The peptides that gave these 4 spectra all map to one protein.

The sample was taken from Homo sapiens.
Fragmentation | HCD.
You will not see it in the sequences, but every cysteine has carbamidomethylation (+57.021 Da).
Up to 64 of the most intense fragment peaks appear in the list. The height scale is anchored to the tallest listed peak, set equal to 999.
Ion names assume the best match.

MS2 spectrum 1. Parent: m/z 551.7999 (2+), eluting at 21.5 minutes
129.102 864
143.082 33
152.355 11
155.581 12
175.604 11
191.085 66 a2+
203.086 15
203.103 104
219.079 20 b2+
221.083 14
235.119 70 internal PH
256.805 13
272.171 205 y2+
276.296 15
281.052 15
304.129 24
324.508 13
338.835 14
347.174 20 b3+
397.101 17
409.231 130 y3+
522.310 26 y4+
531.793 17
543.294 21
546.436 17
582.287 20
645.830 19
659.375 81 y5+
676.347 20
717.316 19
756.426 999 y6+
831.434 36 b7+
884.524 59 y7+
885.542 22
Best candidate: SMKPHLHPR 0.99

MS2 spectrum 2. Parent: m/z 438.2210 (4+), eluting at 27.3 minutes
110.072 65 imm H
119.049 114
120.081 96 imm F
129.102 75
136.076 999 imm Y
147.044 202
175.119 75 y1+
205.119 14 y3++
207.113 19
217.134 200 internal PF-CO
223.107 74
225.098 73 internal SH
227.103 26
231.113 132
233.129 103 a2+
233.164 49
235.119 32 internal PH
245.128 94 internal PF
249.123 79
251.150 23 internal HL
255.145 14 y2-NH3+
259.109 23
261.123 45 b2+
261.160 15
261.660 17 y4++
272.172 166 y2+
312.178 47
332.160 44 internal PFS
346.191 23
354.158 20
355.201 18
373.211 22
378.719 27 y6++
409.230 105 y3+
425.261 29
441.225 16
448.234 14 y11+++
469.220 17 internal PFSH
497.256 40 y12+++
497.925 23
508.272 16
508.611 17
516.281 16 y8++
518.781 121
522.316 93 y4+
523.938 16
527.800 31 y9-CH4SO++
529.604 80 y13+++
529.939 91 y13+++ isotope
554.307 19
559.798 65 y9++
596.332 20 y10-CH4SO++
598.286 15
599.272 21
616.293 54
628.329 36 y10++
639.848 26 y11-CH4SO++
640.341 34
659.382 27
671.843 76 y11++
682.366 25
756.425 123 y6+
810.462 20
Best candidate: YPFSHSM(ox)KPHLHPR 0.99

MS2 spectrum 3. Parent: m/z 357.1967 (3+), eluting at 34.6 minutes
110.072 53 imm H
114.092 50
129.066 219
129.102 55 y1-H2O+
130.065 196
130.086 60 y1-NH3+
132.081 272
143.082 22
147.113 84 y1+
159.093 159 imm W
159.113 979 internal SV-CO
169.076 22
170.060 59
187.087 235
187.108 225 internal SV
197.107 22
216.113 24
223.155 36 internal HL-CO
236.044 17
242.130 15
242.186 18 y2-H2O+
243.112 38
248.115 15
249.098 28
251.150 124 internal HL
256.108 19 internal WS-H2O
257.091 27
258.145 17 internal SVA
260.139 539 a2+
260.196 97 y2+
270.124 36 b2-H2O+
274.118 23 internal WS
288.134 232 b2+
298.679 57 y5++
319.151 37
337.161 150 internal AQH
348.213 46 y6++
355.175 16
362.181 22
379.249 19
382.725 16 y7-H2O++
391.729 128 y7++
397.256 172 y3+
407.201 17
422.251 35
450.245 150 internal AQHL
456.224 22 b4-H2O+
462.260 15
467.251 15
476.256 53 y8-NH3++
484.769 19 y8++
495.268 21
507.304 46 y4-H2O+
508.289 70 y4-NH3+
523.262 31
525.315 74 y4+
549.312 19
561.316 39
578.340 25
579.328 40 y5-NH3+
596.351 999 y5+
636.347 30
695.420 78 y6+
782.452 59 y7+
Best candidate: TWSVAQHLK 0.99

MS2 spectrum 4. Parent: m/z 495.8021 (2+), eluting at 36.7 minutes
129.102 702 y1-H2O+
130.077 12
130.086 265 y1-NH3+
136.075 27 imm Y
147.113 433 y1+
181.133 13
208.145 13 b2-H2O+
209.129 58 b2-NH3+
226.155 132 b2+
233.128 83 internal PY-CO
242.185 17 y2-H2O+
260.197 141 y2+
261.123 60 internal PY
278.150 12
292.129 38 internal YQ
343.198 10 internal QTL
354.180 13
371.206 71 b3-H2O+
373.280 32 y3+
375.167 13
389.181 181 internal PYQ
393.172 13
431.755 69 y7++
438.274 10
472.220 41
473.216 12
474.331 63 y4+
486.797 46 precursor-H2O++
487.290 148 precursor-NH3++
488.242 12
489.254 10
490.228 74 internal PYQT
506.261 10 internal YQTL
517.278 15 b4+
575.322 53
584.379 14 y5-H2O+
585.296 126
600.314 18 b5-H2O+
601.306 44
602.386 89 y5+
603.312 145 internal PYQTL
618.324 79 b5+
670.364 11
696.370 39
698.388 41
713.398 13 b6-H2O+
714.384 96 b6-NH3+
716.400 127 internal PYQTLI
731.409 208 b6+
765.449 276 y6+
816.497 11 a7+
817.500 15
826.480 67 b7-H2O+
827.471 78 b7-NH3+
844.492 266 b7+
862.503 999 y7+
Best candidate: KPYQTLIK 0.99

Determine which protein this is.
Lysozyme g-like protein 2 (LYG2, Q86SG7).

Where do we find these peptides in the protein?
YPFSHSMKPHLHPR (21-34), SMKPHLHPR (26-34), KPYQTLIK (78-85), TWSVAQHLK (165-173).

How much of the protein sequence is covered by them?
They cover 15% of the protein, 31 of its 212 residues.